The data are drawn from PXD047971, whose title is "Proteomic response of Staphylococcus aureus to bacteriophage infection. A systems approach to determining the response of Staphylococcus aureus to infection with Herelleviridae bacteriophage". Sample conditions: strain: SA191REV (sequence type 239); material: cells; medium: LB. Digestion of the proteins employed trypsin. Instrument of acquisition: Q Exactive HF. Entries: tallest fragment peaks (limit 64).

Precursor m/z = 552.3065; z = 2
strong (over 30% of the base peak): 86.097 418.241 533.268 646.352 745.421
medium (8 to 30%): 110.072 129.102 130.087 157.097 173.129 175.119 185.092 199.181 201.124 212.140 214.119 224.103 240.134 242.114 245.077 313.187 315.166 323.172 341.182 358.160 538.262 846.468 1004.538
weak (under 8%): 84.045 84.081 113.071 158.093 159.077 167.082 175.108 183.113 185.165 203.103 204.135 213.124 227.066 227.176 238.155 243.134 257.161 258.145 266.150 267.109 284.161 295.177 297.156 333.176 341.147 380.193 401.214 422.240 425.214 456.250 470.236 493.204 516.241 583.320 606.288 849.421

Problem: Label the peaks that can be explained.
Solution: 86.097 (L/I immonium), 129.102 (a2), 157.097 (b2), 158.093 (y1-NH3), 159.077 (internal GT), 173.129 (internal TV-CO), 175.108 (internal TT-CO), 175.119 (y1), 183.113 (internal TV-H2O), 185.092 (internal TT-H2O), 201.124 (internal TV), 203.103 (internal TT), 240.134 (b3-H2O), 257.161 (y2-NH3), 258.145 (b3), 315.166 (y6-NH3²⁺), 341.182 (b4-H2O), 401.214 (y4-NH3), 418.241 (y4), 516.241 (y5-NH3), 533.268 (y5), 646.352 (y6), 745.421 (y7), 846.468 (y8), 1004.538 (y10)

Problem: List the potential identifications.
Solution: VGTTVLDGSVR - confident

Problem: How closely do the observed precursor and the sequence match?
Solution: Error +0.2 ppm vs. calculated m/z 552.3064.

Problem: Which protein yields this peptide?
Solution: ATP synthase subunit delta (atpH, P63658), residues 155 to 165.